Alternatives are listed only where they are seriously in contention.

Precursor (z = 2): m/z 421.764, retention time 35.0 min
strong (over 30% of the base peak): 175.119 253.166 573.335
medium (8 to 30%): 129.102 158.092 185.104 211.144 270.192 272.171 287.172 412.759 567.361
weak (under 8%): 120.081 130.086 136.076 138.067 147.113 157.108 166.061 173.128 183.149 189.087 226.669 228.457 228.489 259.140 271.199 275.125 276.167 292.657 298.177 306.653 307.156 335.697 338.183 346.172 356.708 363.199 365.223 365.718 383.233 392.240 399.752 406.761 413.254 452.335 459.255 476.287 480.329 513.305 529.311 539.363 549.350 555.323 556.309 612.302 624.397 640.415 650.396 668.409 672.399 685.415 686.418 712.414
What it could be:
  LRPLSTR	confident
Modified residues: none
Calculated monoisotopic mass: 841.5134 Da
Explained intensity: 77%
Cleavages seen: 6 of 6
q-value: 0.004
Source protein: Nucleolar complex protein 2 homolog (NOC2L, Q9Y3T9)
Position in protein: 687-693
Measured neutral mass: 841.513 Da
Specificity: one end was not made by the enzyme
Residues whose order the peaks leave open: none
Peaks accounted for: y5 573.335 | b2-NH3 253.166 | y1 175.119 | b2 270.192 | y5++ 287.172 | y1-NH3 158.092 | precursor-H2O++ 412.759 | internal PL 211.144 | b5 567.361 | y3 363.199 | a6 640.415 | b6 668.409 | y6-NH3 712.414 | internal PL-CO 183.149 | precursor-NH3++ 413.254 | y5-NH3 556.309 | y6-NH3++ 356.708 | y6++ 365.223 | y4 476.287 | b4 480.329 | b6-H2O 650.396 | y2-NH3 259.140 | y5-H2O 555.323 | b5-H2O 549.350 | y3-NH3 346.172 | y1-H2O 157.108 | internal PLS 298.177 | a5 539.363 | internal ST 189.087 | a4 452.335 | y2 276.167 | y4-NH3 459.255

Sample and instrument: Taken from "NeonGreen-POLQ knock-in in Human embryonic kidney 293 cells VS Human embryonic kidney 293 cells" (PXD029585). Taxonomy: Homo sapiens. Experimental condition: strain: HEK-293T; material: nuclear extract; extract: mNeonGreen-Trap immunoprecipitation. The peptides come from proteins digested with trypsin. These are HCD spectra acquired on Orbitrap Exploris 480.